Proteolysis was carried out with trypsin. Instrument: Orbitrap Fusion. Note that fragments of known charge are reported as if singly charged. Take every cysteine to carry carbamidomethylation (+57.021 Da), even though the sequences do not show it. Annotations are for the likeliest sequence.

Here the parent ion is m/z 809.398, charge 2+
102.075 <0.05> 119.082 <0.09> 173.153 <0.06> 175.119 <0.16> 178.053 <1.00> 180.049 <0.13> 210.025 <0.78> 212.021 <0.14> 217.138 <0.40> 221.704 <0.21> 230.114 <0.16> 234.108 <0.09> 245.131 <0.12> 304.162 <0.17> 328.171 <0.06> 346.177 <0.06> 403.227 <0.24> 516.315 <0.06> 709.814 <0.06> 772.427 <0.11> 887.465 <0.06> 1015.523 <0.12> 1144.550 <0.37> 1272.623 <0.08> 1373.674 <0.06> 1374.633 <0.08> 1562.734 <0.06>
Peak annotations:
mz,ion
175.119,y1 +R
304.162,y2 +E
403.227,y3 +V
516.315,y4 +L
772.427,y6 +QQ
887.465,y7 +D
1015.523,y8 +Q
1144.550,y9 +E
1272.623,y10 +Q
1373.674,y11 +T
245.131,b2 +ML
346.177,b3 +T
328.171,b3-H2O
217.138,a2
230.114,int(TQ)
Top hit: MLTQEQDQQLVER
Match probability: 0.99
Modifications: none
Formula: C66H112N20O25S
Bonds covered: 10 of 12
Observed mass: 1616.781 Da
Residues whose order the peaks leave open: M1-L2